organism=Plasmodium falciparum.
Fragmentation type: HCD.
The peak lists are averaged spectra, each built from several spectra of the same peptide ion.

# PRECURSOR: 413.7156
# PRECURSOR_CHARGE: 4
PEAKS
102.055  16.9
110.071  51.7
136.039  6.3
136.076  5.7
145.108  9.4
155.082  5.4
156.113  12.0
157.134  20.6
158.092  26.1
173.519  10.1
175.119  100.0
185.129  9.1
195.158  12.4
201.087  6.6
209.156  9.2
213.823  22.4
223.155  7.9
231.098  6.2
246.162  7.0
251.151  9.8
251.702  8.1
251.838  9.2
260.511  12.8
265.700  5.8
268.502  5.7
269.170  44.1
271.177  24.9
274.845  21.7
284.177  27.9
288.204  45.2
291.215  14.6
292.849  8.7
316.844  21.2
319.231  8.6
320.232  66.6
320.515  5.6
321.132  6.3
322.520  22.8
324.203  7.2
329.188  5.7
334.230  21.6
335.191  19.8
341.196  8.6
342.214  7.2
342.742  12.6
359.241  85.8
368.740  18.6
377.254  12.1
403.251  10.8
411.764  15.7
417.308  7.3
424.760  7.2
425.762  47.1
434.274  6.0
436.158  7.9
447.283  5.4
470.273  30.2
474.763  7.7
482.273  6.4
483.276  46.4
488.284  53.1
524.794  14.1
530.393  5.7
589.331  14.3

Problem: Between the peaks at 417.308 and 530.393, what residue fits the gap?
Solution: The match is leucine or isoleucine (L/I): gap 113.085, residue mass 113.084.

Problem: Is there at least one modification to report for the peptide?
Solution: Yes, specifically an iTRAQ 4-plex tag on the N-terminus, an iTRAQ 4-plex tag on K1 and phosphorylation on S4.

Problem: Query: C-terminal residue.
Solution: R, that is, arginine.

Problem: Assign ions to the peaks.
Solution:
- y(1) +R, 175.119
- y(2) +L, 288.204
- y(3) +A, 359.241
- y(4) +E, 488.284
- y(5) +T, 589.331
- b(1) +(+144.10)-K(+144.10), 417.308
- b(1)++, 209.156
- b(2) +L, 530.393
- b(2)++, 265.700
- b(3)++ +H, 334.230
- b(3)+++, 223.155
- y(1)-NH3, 158.092
- y(2)-NH3, 271.177
- y(3)-NH3, 342.214
- y(4)-H2O, 470.273
- b(4)-H3PO4++, 368.740
- b(5)-H3PO4++, 425.762
- b(6)-H3PO4++, 483.276
- internal AL-CO, 157.134
- internal AL, 185.129
- internal EA, 201.087
- internal TE, 231.098
- internal LH, 251.151
- imm(E), 102.055
- imm(H), 110.071
- tag ion, 145.108

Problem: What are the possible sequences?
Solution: (+144.10)-K(+144.10)LHS(+79.97)NDTEALR (99%)

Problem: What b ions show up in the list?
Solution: b1, b2 and b3.

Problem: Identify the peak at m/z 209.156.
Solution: m/z 209.156, ion b(1)++, the first residue (K), charge 2+.